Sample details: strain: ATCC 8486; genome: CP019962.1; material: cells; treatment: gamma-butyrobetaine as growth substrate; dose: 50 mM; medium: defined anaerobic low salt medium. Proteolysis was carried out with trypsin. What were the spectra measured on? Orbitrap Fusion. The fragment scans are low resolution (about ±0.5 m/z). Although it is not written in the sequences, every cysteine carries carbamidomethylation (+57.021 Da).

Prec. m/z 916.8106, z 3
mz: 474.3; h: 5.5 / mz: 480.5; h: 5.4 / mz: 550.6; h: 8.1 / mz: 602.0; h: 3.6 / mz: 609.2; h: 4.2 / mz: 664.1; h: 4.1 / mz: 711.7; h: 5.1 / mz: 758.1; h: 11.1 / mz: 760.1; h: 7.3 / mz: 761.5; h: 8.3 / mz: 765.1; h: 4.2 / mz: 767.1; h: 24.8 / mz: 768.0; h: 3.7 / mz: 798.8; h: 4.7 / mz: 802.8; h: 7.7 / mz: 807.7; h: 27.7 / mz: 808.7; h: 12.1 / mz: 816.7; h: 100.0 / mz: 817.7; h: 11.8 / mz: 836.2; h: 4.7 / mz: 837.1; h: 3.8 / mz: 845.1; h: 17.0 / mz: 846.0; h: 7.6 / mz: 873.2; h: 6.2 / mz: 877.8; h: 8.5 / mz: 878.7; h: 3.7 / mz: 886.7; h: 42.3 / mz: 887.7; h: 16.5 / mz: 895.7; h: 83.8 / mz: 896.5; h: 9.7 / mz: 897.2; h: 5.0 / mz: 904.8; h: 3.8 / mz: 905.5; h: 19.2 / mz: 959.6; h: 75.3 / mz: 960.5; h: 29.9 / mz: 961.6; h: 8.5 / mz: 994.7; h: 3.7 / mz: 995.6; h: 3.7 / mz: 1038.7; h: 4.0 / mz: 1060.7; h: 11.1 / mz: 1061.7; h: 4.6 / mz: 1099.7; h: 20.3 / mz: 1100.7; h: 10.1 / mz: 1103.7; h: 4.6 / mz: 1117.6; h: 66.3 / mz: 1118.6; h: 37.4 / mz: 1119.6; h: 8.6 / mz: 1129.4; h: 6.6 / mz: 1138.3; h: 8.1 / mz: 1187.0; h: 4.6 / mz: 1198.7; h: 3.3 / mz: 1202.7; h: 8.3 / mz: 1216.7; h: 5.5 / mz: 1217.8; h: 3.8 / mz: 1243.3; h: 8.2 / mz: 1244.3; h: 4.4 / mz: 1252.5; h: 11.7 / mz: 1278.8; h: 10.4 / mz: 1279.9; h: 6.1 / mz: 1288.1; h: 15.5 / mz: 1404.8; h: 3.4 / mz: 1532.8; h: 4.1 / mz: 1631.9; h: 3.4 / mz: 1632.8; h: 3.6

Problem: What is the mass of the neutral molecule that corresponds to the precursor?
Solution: The neutral mass is 2747.410 Da, from (m/z − 1.00728) × 3.

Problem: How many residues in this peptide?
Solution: It contains 26 residues.

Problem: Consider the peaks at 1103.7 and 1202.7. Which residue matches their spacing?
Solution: The peaks are 99.0 apart, matching valine (V) with residue mass 99.1.

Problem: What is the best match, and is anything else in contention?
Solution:
#1 LAENHPQLTVVSDQVGTPTSTVDLAR	0.99

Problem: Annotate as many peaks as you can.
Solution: y_4 474.3, y_7 761.5, y_9 959.6, y_9^2 480.5, y_10 1060.7, y_11 1117.6, y_12 1216.7, b_10 1103.7, b_11 1202.7, b_11^2 602.0, b_13 1404.8, b_14 1532.8, b_14^2 767.1, b_15 1631.9, b_15^2 816.7, b_16^2 845.1, b_17^2 895.7, b_19^2 994.7, b_22^2 1138.3, b_24^2 1252.5, b_25^2 1288.1, y_11-H2O 1099.7, y_12-H2O 1198.7, y_13-H2O^2 664.1, y_15-H2O^2 765.1, b_14-H2O^2 758.1, b_15-H2O^2 807.7, b_17-H2O^2 886.7, b_24-H2O^2 1243.3, b_25-H2O^2 1278.8, y_9 M+1 960.5, y_10 M+1 1061.7, y_11-H2O M+1 1100.7, y_11 M+1 1118.6, y_12 M+1 1217.8, b_15 M+1 1632.8